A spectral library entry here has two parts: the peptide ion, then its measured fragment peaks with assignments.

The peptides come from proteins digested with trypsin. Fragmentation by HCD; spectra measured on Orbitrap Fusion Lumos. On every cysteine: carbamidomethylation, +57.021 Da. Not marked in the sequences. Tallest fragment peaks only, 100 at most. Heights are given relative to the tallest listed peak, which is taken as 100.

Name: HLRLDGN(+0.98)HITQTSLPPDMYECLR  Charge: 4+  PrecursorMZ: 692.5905
136.076	4	Imm-Y
175.119	3	y1
178.221	2	?
195.089	8	?
213.089	1	internal PD
230.114	2	internal TQ
251.151	1	b2
310.142	7	internal PPD
342.156	3	?
413.187	2	?
423.556	2	?
429.561	2	b11+++
441.183	2	internal PPDM
448.234	3	y3
457.240	3	?
471.200	2	?
471.576	2	?
471.910	3	?
472.743	5	b8++
479.917	2	?
480.248	11	?
485.921	1	?
486.251	12	?
492.252	3	b13+++
515.286	2	?
523.946	1	?
524.276	2	?
529.281	3	b9++
542.233	9	y8++
570.803	3	b10-H2O++
572.251	2	?
577.278	7	y4
579.299	1	?
579.812	4	b10++
580.304	2	?
581.755	2	y9-H2O++
590.762	100	y9++
629.838	2	?
634.830	4	b11-H2O++
635.362	4	b5
643.339	1	?
643.839	7	b11++
664.352	2	?
665.843	2	?
671.847	1	?
675.341	5	?
676.859	1	?
683.854	2	?
684.351	3	?
685.355	6	b12-H2O++
706.864	4	?
710.865	2	?
711.368	2	?
711.856	1	?
715.865	1	?
719.377	4	?
719.868	18	?
723.883	1	?
728.377	6	?
728.873	39	b13-H2O++
737.383	3	?
737.879	15	b13++
740.344	11	y5
758.388	2	?
763.411	2	?
771.423	3	?
776.413	3	?
776.908	4	?
777.399	1	?
779.414	2	a7
780.418	7	?
784.919	4	?
785.416	30	b14-H2O++
793.926	3	?
794.420	18	b14++
795.914	1	?
807.412	7	b7
813.470	5	?
871.383	9	y6
903.454	1	?
914.511	3	?
944.470	4	b8
946.453	1	?
948.988	3	b17++
949.485	4	b17++ 13C
986.404	8	y7
987.420	4	?
988.402	2	?
1014.510	2	b18++
1043.568	3	?
1056.589	1	?
1057.555	5	b9
1083.192	2	?
1083.464	38	y8
1140.578	1	b10-H2O
1158.603	2	b10
1162.503	1	y9-H2O
1180.518	23	y9
1190.627	10	?
1587.807	2	b14
Match confidence: very likely, 95%